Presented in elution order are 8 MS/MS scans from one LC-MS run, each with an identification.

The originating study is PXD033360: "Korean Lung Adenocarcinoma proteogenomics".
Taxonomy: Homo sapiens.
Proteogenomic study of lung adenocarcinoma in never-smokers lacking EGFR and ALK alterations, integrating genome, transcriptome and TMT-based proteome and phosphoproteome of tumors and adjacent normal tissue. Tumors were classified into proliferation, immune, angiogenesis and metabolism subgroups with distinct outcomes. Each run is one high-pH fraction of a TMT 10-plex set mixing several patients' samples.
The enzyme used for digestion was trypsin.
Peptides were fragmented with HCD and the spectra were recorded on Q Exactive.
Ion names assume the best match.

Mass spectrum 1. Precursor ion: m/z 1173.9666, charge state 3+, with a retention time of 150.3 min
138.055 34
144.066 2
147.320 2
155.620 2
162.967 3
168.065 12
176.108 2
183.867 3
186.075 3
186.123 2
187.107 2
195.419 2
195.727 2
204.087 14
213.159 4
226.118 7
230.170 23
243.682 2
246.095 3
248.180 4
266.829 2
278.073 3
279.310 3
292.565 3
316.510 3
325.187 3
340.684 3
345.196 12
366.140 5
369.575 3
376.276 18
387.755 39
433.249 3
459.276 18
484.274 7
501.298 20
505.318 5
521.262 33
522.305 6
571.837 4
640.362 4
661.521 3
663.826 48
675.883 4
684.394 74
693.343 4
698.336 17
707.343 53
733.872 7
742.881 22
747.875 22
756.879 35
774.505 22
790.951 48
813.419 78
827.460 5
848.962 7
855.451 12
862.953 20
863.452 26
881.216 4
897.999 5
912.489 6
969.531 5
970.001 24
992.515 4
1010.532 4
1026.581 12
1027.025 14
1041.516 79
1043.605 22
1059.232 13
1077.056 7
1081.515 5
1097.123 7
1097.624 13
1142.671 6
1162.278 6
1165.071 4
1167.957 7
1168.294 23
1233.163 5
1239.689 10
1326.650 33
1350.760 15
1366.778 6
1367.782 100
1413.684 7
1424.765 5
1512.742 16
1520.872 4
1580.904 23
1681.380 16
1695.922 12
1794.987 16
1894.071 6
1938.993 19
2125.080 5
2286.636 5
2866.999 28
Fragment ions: y10 (1367.782); b7 (1041.516); b13 2+ (813.419); y10 2+ (684.394); b11 2+ (707.343); b10 2+ (663.826); y12 2+ (790.951); y4 2+ (387.755); b12 2+ (756.879); b7 2+ (521.262); b10 (1326.650); b14 2+ 13C (863.452); b16 2+ (970.001); intact tag (230.170); prec-NH3 3+ 13C (1168.294); y12 (1580.904); y7 (1043.605); y4 (774.505); b12-H2O 2+ (747.875); b2 (501.298); b14 2+ (862.953); b16 (1938.993); y1 (376.276); b11-H2O 2+ (698.336); b12 (1512.742); y14 (1794.987); y10-NH3 (1350.760); b17 2+ (1027.025); y18 2+ 13C (1097.624); b1 (345.196); b5 (855.451); y13 (1695.922); y7-NH3 (1026.581); y21 2+ (1239.689); b11 (1413.684); prec-NH3 3+ (1167.957); y18 2+ (1097.123); internal-PQ (226.118); b2-NH3 (484.274); y15 (1894.071); y7 2+ (522.305); y8 (1142.671); b15 2+ (912.489); b8-NH3 (1081.515); a5 (827.460); y14 2+ (897.999); y2 (505.318); y10-NH3 2+ (675.883); internal-VI (213.159); y8 2+ (571.837); internal-VPQ (325.187); internal-SV (187.107)
Possible sequences: {"[+229.1629]-DRPQEADGIDSVIVVDNVPQVGPDRLEK[+229.1629] with an M+1 precursor": 0.99}

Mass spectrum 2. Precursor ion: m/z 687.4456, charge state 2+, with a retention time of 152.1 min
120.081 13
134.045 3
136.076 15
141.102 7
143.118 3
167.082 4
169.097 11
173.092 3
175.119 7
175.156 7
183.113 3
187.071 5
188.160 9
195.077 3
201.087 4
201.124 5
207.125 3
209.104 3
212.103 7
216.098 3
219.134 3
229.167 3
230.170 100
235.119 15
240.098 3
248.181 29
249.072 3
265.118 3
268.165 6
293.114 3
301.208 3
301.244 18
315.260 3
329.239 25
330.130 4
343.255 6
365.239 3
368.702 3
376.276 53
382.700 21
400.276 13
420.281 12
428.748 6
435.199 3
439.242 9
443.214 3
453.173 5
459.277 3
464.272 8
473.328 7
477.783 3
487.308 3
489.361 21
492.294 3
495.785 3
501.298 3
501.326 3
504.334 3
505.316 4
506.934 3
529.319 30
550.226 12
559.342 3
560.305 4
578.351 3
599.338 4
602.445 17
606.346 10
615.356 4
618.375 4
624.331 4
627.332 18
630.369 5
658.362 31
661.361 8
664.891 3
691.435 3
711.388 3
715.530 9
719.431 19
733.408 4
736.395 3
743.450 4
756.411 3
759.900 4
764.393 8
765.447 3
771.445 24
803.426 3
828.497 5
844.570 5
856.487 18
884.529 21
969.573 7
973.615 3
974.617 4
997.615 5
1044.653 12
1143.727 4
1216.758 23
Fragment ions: intact tag (230.170); y1 (376.276); b4 (658.362); b3 (529.319); b1 (329.239); b5 (771.445); b6 (884.529); y2 (489.361); a1 (301.244); y3 (602.445); b2 (400.276); y7 (1044.653); y4 (715.530); a4 (630.369); b7 (997.615); y5 (844.570); internal-AEE (330.130); a5 (743.450); y6 13C (974.617); y6 (973.615); internal-AEEI (443.214); y6 2+ (487.308); a3 (501.326)
Possible sequences: {"[+229.1629]-VAEEILIK[+229.1629] with an M+1 precursor": 0.99}

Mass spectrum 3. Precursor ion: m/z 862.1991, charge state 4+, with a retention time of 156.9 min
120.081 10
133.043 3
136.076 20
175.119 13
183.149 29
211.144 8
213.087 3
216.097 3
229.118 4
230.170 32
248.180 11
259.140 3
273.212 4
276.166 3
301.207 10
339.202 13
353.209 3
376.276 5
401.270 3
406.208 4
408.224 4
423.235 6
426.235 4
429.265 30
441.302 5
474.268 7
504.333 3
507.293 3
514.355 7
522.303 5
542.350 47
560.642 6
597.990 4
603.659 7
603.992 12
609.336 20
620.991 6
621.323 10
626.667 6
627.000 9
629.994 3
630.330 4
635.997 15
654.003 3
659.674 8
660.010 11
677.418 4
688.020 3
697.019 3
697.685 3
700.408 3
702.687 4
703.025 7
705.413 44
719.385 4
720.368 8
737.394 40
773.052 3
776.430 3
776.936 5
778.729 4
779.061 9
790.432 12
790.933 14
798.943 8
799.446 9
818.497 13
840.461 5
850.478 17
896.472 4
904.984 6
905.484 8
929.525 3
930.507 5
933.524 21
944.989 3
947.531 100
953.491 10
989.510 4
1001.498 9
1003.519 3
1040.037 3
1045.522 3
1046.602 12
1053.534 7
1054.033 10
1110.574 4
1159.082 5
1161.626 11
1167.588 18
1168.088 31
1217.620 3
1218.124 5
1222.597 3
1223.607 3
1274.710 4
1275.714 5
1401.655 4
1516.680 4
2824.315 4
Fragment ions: y8 (947.531); b3 (542.350); b4 (705.413); y6 (737.394); intact tag (230.170); y18-NH3 2+ 13C (1168.088); b2 (429.265); internal-PI-CO (183.149); b6 (933.524); y5 (609.336); immonium Y (136.076); y18-NH3 2+ (1167.588); y7 (850.478); b9 2+ 13C (790.933); b5 (818.497); internal-PIQ (339.202); y1 (175.119); y9 (1046.602); b9 2+ (790.432); y10 (1161.626); immonium F (120.081); b1 (301.207); y6-NH3 (720.368); internal-PI (211.144); y8 2+ (474.268); a3 (514.355); y3 (423.235); y8-NH3 (930.507); y11 13C (1275.714); y4 (522.303); y11 (1274.710); internal-ID (229.118); internal-PIQS (426.235); a1 (273.212); y3-NH3 (406.208); y6-H2O (719.385); a4 (677.418); b8 13C (1223.607); b8 (1222.597); y2-NH3 (259.140); a2 (401.270); immonium C(cam) (133.043); y2 (276.166); y8-H2O (929.525); internal-QS (216.097)
Possible sequences: {"[+229.1629]-AQLYIDC[+57.0215]EK[+229.1629]M[+15.9949]ENAELDVPIQSVFTR with an M+2 precursor": 0.95}

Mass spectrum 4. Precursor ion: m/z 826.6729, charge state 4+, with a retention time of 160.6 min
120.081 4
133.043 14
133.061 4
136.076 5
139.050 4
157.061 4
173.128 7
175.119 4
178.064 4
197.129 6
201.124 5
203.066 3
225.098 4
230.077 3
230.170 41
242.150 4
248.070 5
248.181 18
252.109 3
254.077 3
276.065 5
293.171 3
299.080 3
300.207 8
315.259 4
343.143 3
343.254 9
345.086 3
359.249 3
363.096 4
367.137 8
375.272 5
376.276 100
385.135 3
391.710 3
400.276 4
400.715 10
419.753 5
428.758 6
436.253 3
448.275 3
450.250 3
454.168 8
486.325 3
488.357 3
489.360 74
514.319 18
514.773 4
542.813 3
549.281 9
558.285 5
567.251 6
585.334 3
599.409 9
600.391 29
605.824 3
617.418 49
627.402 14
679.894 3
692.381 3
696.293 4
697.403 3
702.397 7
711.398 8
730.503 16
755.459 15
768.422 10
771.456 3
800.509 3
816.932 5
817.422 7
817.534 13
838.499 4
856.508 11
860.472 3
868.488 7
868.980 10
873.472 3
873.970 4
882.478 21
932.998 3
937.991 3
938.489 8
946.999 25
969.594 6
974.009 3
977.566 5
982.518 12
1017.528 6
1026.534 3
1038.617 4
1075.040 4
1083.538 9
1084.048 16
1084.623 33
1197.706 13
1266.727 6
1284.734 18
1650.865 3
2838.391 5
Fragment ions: y1 (376.276); y2 (489.360); y3 (617.418); intact tag (230.170); b8 (1084.623); y3-NH3 (600.391); b15 2+ (946.999); b14 2+ (882.478); b3 (514.319); b10 (1284.734); y4 (730.503); b18 2+ 13C (1084.048); b5 (755.459); b4 (627.402); immonium C(cam) (133.043); b9 (1197.706); y5 (817.534); b16 2+ (982.518); b6 (856.508); b12 2+ (768.422); y3-H2O (599.409); b18 2+ (1083.538); b1 (343.254); internal-SHND (454.168); b11 2+ (711.398); b15-NH3 2+ (938.489); internal-HND (367.137); b13-NH3 2+ (817.422); internal-LS-CO (173.128); b11-H2O 2+ (702.397); b7 (969.594); b17-NH3 2+ (1017.528); b10-H2O (1266.727); b13-H2O 2+ (816.932); internal-LS (201.124); internal-C[+57.0215]S (248.070); internal-DC[+57.0215] (276.065); y6 (977.566); internal-LQ (242.150); b2 (400.276); b18-NH3 2+ (1075.040); internal-SH (225.098); internal-SDC[+57.0215] (363.096); b6-H2O (838.499); b14-NH3 2+ (873.970); a1 (315.259); b16-NH3 2+ (974.009); y5-NH3 (800.509); y1-NH3 (359.249); a3 (486.325); internal-ND (230.077); internal-SDC[+57.0215]-H2O (345.086); b13 (1650.865); internal-HN (252.109); b15-H2O 2+ (937.991); internal-SD (203.066); b14-H2O 2+ (873.472)
Possible sequences: {"[+229.1629]-LGNLQTLDLSHNDIEASDC[+57.0215]C[+57.0215]SLQLK[+229.1629] with an M+1 precursor": 0.99}

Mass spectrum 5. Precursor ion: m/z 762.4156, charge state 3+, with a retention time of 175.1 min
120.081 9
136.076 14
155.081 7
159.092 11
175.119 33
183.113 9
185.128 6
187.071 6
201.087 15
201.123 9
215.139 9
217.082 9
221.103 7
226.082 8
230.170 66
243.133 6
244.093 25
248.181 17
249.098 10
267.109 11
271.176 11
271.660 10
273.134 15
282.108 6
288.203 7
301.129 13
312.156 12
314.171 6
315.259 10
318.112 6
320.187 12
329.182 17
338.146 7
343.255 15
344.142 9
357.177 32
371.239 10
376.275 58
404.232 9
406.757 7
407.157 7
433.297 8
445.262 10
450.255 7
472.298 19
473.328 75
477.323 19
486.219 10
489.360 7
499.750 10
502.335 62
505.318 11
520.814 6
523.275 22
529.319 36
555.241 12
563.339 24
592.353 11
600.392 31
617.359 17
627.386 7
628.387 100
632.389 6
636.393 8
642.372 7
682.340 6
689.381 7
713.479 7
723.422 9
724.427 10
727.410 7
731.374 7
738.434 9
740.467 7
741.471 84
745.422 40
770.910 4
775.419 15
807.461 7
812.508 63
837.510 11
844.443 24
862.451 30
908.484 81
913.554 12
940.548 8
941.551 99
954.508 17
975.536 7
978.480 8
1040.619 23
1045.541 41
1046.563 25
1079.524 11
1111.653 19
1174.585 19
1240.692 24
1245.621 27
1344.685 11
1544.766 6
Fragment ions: b4 (628.387); b7 (941.551); b5 (741.471); y7 (908.484); intact tag (230.170); b6 (812.508); y4 (502.335); y8 (1045.541); y6 (745.422); b3 (529.319); y1 (175.119); a4 (600.392); y10 (1245.621); internal-QD (244.093); b10 (1240.692); b8 (1040.619); y8 2+ (523.275); y9 (1174.585); b2 (472.298); b9 (1111.653); y5 (617.359); internal-HY-CO (273.134); internal-AE (201.087); b1 (343.255); immonium Y (136.076); internal-HY (301.129); a7 (913.554); y11 (1344.685); internal-Q[+0.9840]H (267.109); y2-NH3 (271.176); a1 (315.259); internal-DT (217.082); internal-TL (215.139); b11 2+ (689.381); internal-AQ[+0.9840]H (338.146); internal-YQD (407.157); y6-H2O (727.410); a5 (713.479); y2 (288.203); y13 (1544.766); internal-LA (185.128); internal-LAE (314.171); internal-EG (187.071); b12 2+ (770.910)
Possible sequences: {"[+229.1629]-LEGVLAEVAQ[+0.9840]HYQDTLIR": 0.99}

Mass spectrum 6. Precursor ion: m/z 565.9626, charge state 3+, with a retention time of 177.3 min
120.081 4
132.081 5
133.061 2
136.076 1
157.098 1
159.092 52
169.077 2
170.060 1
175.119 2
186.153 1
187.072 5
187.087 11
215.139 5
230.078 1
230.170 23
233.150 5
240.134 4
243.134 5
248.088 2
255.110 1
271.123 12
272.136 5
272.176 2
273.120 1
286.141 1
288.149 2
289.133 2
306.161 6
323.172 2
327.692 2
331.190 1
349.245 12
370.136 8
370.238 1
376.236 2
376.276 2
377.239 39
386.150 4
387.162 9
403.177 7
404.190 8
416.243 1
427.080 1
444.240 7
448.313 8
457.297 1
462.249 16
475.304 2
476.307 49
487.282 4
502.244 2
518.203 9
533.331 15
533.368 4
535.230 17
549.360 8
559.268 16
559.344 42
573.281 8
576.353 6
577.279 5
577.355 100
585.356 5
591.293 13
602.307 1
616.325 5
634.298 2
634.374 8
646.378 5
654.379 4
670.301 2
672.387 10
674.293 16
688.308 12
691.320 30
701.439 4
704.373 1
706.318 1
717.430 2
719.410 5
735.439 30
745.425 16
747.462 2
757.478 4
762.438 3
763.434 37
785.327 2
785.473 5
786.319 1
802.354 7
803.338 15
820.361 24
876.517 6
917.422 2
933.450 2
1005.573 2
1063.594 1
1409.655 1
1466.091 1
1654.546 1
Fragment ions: b3 (577.355); immonium W (159.092); b2 (476.307); b3-H2O (559.344); b1 (377.239); b4 (763.434); a4 (735.439); y6 (691.320); y7 (820.361); intact tag (230.170); y4 (535.230); y6-NH3 (674.293); b4-H2O (745.425); y7-NH3 (803.338); a1 (349.245); y3-NH3 (387.162); y4-NH3 (518.203); a3 (549.360); y3 (404.190); a2 (448.313); internal-MRN[+0.9840] (403.177); internal-GVMR (444.240); y7-H2O (802.354); b5 (876.517); internal-IE (243.134); internal-RN[+0.9840] (272.136); internal-IE-CO (215.139); internal-EG (187.072); immonium F (120.081); y2 (248.088); internal-MR (288.149); y1 (133.061); y5 (634.298); internal-VMRN[+0.9840] (502.244); y8 (933.450); internal-EGV (286.141); internal-GV (157.098); y2-H2O (230.078)
Possible sequences: {"[+229.1629]-FVTWIEGVMRN[+0.9840]N": 0.85, "[+229.1629]-FVTWIEGVMRNN[+0.9840]": 0.15}

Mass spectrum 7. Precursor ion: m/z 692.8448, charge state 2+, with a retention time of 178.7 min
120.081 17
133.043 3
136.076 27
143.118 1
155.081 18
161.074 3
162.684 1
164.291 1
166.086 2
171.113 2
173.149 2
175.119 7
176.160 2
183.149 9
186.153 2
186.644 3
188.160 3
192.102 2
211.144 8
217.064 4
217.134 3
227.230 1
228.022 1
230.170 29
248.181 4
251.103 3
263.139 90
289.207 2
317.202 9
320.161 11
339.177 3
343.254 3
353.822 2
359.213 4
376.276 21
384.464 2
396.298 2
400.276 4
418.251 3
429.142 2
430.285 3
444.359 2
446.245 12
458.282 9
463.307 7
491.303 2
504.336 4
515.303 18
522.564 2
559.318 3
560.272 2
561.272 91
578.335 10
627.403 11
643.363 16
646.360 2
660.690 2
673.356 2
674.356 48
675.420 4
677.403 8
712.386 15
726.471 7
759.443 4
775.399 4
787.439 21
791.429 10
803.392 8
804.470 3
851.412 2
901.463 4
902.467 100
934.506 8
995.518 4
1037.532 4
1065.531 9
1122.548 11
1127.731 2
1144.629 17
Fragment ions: b6 (902.467); b3 (561.272); y2 (263.139); b4 (674.356); intact tag (230.170); immonium Y (136.076); b5 (787.439); internal-GP (155.081); immonium F (120.081); b2 (446.245); y3 (320.161); b8 (1122.548); b1 (317.202); b7 (1065.531); a5 (759.443); a7 (1037.532); a2 (418.251); a1 (289.207); a4 (646.360); y1 (166.086)
Possible sequences: {"[+229.1629]-SEDLLDYGPF": 0.99}

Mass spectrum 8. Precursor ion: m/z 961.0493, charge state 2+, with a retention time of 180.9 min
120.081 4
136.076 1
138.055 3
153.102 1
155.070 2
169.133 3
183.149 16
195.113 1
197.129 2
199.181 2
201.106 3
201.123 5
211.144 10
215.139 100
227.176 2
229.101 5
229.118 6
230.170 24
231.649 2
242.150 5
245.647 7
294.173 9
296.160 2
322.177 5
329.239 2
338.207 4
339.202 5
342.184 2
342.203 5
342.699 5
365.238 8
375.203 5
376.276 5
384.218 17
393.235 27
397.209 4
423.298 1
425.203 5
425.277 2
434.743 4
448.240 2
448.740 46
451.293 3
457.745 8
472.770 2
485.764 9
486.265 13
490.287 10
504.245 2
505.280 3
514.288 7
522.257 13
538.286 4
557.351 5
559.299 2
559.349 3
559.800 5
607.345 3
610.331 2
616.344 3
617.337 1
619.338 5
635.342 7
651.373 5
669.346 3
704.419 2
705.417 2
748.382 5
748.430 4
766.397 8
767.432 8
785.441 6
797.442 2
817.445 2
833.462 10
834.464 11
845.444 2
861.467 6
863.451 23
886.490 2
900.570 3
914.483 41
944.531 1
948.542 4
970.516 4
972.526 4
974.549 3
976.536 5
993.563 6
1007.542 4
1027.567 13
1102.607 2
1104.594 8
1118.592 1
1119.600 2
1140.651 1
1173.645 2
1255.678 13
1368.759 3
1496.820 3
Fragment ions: y2 (215.139); b6 (914.483); b1 (393.235); intact tag (230.170); internal-PPPTE (522.257); b9 (1255.678); b7 (1027.567); b2 (490.287); b5-H2O (767.432); a1 (365.238); internal-PPPTEL (635.342); b5 (785.441); internal-LQP (339.202); internal-LLD (342.203); internal-PPTE (425.203); internal-PPTELL (651.373); internal-PPTEL (538.286); b11 (1496.820); internal-PTELLD (669.346); b10 (1368.759); a3 (559.349); internal-PPT (296.160); a6 (886.490); y2-H2O (197.129); y4 (425.277); immonium Y (136.076); b8 (1140.651)
Possible sequences: {"[+229.1629]-YPPPTELLDLQPLPV": 0.99}